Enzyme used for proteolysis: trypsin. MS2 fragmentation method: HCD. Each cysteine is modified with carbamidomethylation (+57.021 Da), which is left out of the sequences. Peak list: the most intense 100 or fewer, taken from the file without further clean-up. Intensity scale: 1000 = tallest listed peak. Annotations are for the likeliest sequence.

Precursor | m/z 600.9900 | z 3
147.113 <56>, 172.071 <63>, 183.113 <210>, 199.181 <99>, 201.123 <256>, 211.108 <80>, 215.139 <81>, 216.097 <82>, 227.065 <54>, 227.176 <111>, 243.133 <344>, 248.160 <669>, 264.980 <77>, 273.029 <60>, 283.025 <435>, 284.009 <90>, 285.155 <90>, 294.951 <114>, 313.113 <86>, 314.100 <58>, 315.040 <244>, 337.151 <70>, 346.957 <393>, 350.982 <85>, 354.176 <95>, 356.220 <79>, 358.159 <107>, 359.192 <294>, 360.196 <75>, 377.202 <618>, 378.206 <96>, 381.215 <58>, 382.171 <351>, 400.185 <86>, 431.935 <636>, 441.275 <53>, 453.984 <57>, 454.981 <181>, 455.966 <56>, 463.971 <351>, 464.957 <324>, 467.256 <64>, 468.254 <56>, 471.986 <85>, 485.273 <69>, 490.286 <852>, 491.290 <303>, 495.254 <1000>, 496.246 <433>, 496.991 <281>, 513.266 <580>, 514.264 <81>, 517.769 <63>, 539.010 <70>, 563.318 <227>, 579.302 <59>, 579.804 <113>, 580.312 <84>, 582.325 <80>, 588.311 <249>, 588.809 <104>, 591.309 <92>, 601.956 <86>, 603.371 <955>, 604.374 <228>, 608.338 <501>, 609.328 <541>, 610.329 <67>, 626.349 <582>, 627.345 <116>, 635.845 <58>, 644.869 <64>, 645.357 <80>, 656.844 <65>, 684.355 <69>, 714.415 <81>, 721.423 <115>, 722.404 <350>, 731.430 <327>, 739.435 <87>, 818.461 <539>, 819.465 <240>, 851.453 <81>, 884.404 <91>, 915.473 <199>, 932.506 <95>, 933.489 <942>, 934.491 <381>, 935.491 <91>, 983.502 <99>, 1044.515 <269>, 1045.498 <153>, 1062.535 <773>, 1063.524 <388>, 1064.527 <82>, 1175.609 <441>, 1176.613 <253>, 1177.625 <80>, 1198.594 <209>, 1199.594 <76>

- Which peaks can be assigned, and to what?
  495.254: b5-H2O, 603.371: y5, 933.489: y8, 490.286: y4, 1062.535: y9, 248.160: y2, 377.202: y3, 626.349: b6, 513.266: b5, 609.328: b6-NH3, 818.461: y7, 608.338: b6-H2O, 1175.609: y10, 934.491: y8 iso1, 382.171: b4-H2O, 722.404: b7-NH3, 243.133: int. LE, 731.430: y6, 491.290: y4 iso1, 359.192: y3-H2O, 1044.515: y9-H2O, 201.123: a2, 1176.613: y10 iso1, 588.311: y10++, 819.465: y7 iso1, 604.374: y5 iso1, 1198.594: b11, 915.473: y8-H2O, 1045.498: y9-NH3, 721.423: b7-H2O, 579.804: y10-NH3++, 227.176: int. LL, 358.159: int. LEN(+0.98), 588.809: y10++ iso1, 983.502: b9, 199.181: int. LL-CO, 378.206: y3 iso1, 935.491: y8 iso2, 285.155: int. GNL, 739.435: b7, 400.185: b4, 216.097: int. SQ, 851.453: b8-NH3, 215.139: int. LE-CO, 211.108: b2-H2O, 1177.625: y10 iso2, 356.220: int. LLE, 1199.594: b11 iso1, 360.196: y3-H2O iso1, 485.273: a5, 610.329: b6-NH3 iso1, 172.071: int. GN, 579.302: y10-H2O++, 635.845: y11-H2O++, 147.113: y1

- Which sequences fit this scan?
  EVGNLLLEN(+0.98)SQLLETK
Probability correct: 99%
Next best: none close

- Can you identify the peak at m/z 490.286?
  At m/z 490.286: y4, corresponding to the last 4 residues (LETK), charge 1+.

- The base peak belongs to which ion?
  It is b5-H2O at m/z 495.254: the first 5 residues (EVGNL), charge 1+ after loss of water.

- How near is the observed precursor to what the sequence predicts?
  m/z calculated: 600.9912. Resulting error: -1.9 ppm.

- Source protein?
  C-Jun-amino-terminal kinase-interacting protein 3 (MAPK8IP3, Q9UPT6), residues 419 to 434.